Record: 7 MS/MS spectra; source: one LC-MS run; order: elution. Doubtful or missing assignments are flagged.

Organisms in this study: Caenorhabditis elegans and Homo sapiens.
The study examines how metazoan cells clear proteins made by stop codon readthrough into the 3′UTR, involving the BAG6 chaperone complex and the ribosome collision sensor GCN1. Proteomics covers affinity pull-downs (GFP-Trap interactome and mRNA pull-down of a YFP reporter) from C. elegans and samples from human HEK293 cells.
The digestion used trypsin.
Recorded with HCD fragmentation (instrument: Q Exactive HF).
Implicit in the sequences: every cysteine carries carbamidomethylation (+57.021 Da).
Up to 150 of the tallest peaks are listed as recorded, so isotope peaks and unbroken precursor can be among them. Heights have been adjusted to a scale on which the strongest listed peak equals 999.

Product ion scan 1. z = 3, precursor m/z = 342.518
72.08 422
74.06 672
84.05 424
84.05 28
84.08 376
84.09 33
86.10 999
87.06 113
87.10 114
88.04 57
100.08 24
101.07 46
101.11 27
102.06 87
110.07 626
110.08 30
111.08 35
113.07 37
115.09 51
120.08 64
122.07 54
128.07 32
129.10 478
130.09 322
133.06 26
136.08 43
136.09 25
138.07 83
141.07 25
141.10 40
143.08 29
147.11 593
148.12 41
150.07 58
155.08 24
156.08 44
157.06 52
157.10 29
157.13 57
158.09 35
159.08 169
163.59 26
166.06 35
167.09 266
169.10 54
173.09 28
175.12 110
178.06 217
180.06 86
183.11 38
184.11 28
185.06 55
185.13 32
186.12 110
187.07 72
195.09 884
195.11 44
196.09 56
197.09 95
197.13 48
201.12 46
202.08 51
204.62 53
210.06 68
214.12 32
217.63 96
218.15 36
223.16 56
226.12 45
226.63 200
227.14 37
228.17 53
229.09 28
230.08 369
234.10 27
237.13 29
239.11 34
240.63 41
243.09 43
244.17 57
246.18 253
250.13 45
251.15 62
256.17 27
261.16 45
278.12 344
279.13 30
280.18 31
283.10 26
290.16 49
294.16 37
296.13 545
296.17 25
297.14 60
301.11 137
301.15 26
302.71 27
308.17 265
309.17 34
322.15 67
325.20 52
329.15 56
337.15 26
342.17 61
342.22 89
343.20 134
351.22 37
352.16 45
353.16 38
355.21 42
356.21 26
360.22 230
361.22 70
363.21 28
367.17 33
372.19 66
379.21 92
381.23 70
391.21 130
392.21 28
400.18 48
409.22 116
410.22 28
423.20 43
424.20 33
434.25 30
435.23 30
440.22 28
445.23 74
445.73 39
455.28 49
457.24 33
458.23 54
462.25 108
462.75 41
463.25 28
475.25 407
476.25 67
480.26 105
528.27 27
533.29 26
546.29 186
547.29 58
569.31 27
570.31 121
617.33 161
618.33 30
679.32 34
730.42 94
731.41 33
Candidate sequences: no reliable match
Measured neutral mass: 1024.532 Da

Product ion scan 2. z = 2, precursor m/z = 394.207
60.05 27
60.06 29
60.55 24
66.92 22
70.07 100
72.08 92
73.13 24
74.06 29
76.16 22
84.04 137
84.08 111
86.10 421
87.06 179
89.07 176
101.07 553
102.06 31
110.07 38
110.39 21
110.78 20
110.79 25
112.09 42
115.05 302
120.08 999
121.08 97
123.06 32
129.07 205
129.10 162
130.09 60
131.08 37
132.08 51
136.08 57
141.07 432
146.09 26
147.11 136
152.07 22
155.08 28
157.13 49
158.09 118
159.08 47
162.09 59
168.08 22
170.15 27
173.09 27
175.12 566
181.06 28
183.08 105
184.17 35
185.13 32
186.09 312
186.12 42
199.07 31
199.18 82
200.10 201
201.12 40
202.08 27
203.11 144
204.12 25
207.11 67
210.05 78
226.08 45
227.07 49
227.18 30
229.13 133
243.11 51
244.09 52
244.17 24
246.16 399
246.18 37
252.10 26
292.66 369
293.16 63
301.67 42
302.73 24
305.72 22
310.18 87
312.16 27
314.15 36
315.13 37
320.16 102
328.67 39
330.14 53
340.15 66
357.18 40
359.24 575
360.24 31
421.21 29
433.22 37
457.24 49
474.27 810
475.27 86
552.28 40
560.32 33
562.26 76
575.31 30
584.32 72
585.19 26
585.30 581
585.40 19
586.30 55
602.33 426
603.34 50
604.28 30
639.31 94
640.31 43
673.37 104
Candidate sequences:
1. GGAQDLAR, probability 90%
Calculated mass: 786.3984 Da | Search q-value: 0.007 | Protein's organism: Caenorhabditis elegans | Measured neutral mass: 786.399 Da
Marked peaks:
84.04: immonium Q-NH3
86.10: immonium L/I
87.06: a2
101.07: immonium Q
112.09: immonium R-NH3
115.05: b2
129.07: internal GA
157.13: internal LA-CO
158.09: a3
168.08: b3-H2O
175.12: y1
185.13: internal LA
186.09: b3
200.10: internal AQ
229.13: y2-NH3
244.09: internal QD
246.16: y2
292.66: y5-H2O^2+
293.16: y5-H2O^2+ M+1
301.67: y5^2+
314.15: b4
315.13: internal AQD
328.67: y6-NH3^2+
357.18: y7-NH3^2+
359.24: y3
360.24: y3 M+1
457.24: y4-NH3
474.27: y4
475.27: y4 M+1
584.32: y5-H2O
585.30: y5-NH3
586.30: y5-NH3 M+1
602.33: y5
673.37: y6

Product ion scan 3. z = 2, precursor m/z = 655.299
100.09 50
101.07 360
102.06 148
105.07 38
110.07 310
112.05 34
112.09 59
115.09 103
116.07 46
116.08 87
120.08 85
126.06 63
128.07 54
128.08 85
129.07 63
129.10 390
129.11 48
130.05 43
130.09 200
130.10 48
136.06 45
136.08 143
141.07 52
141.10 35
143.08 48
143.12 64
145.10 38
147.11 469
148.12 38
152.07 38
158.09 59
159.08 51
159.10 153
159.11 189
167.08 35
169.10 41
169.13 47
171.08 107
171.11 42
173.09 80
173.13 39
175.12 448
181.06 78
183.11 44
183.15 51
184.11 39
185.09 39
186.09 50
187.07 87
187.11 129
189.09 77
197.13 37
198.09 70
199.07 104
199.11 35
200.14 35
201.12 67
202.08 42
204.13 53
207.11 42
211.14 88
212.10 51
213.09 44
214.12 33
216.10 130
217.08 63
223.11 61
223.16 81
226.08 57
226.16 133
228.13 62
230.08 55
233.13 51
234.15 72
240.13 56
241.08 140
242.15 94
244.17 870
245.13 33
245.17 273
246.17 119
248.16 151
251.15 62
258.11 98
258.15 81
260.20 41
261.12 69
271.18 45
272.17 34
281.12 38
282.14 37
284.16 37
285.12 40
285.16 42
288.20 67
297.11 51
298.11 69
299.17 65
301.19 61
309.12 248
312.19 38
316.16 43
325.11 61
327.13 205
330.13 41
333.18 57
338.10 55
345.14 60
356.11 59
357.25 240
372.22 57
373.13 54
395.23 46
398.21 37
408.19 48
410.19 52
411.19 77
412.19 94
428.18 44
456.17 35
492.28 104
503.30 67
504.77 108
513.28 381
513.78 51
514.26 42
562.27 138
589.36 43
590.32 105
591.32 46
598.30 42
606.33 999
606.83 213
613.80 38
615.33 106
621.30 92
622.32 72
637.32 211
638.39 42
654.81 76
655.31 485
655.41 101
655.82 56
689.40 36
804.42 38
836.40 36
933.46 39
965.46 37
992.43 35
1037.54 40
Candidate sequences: no peptide assigned
Measured neutral mass: 1308.583 Da

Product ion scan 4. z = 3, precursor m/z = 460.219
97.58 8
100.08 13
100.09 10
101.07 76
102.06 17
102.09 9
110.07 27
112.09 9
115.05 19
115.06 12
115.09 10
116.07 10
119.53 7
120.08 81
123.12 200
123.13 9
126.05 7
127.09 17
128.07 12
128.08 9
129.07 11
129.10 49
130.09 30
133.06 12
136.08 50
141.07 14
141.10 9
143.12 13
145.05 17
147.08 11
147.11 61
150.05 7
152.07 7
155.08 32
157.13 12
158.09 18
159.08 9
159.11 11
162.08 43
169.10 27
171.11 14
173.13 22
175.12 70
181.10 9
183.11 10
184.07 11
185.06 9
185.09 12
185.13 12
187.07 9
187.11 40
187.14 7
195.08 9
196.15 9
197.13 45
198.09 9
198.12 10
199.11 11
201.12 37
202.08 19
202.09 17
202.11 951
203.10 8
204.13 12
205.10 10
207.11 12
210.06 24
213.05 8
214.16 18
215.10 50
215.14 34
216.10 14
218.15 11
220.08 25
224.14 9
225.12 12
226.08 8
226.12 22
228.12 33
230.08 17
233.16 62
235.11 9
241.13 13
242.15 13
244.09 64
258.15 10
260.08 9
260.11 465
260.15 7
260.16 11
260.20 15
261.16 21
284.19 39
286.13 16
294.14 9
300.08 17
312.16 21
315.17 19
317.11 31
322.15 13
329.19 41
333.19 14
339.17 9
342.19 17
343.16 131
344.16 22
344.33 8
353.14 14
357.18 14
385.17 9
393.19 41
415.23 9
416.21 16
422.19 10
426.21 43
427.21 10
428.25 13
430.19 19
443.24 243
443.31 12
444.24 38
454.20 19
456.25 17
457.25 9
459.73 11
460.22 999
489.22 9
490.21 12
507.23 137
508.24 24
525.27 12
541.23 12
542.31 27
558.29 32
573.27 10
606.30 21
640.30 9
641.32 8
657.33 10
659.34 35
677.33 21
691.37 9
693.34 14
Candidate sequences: not identified
Measured neutral mass: 1377.635 Da

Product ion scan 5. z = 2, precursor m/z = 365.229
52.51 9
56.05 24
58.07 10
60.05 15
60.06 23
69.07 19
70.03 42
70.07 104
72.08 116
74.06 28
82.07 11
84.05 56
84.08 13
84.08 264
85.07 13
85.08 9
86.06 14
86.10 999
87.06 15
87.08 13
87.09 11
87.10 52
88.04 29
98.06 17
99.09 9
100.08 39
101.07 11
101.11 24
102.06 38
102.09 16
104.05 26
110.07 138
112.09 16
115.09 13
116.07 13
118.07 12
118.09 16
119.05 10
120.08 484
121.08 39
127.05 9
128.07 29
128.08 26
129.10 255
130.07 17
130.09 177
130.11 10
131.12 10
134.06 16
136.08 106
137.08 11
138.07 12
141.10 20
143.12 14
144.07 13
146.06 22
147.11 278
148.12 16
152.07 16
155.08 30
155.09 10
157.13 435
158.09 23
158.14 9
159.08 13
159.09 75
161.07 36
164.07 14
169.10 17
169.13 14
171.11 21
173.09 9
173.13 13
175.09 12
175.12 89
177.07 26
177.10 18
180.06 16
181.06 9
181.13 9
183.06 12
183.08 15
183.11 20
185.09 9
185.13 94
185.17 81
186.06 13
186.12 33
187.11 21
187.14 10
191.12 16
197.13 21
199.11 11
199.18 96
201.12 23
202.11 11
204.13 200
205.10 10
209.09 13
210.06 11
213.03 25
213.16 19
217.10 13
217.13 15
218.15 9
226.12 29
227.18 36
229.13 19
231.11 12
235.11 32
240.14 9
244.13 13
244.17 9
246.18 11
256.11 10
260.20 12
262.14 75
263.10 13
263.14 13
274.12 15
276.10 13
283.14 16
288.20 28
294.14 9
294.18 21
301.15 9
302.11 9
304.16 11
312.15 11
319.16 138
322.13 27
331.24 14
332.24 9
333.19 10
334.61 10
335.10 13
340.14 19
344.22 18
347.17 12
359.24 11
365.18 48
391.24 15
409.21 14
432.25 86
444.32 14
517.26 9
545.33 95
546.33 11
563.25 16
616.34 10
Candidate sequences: not identified
Measured neutral mass: 728.443 Da

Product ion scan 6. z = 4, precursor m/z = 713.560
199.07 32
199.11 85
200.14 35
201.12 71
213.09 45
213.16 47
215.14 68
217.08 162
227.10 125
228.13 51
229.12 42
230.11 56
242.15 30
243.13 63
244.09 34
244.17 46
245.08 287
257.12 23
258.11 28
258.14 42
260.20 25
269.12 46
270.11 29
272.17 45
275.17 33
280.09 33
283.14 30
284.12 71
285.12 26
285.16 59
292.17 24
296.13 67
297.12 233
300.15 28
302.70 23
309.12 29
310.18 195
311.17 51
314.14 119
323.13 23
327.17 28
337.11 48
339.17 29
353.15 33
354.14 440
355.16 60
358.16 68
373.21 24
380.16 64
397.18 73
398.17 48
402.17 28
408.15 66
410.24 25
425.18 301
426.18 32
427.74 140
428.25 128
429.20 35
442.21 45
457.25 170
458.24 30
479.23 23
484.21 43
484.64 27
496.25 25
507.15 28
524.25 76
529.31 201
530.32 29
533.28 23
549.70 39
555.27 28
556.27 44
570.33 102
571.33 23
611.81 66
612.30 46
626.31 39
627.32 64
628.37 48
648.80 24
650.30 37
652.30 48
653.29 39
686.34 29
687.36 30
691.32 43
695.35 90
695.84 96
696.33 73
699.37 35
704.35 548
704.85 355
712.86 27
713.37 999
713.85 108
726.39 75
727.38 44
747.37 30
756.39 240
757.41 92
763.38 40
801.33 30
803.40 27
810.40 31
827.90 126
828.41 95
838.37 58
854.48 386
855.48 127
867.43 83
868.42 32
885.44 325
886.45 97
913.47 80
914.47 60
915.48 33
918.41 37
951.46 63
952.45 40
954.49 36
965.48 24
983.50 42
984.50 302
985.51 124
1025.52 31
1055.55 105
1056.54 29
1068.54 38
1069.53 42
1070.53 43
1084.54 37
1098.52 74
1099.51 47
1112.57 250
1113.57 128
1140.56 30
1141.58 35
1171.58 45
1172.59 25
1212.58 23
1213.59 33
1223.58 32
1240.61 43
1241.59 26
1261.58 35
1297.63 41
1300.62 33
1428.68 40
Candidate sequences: no reliable match
Measured neutral mass: 2850.211 Da

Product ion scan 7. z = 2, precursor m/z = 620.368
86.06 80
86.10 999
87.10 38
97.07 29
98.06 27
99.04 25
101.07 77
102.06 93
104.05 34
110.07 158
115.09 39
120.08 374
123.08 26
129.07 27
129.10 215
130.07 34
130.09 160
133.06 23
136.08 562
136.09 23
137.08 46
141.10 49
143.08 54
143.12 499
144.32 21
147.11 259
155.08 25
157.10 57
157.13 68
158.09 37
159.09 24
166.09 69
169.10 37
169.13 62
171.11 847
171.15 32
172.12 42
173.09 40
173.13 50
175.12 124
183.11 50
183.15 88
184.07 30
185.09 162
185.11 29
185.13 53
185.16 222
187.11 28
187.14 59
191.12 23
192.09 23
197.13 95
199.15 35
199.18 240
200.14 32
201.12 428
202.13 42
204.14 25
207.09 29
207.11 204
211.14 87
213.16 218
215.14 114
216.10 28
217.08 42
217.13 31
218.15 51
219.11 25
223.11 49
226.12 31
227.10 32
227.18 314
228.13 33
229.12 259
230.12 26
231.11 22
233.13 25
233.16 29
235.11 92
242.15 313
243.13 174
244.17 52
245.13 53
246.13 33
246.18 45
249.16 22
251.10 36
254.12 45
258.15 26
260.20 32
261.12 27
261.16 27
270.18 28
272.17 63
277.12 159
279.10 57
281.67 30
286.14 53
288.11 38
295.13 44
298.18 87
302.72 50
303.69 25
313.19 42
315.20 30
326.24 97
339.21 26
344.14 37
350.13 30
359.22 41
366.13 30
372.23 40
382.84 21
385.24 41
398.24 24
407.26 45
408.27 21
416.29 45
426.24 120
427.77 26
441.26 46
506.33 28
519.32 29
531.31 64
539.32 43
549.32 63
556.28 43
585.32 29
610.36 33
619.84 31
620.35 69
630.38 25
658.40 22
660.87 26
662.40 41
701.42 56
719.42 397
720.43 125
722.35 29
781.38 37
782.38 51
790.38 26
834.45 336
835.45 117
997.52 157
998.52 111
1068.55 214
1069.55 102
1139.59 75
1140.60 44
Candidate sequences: no reliable match
Measured neutral mass: 1238.721 Da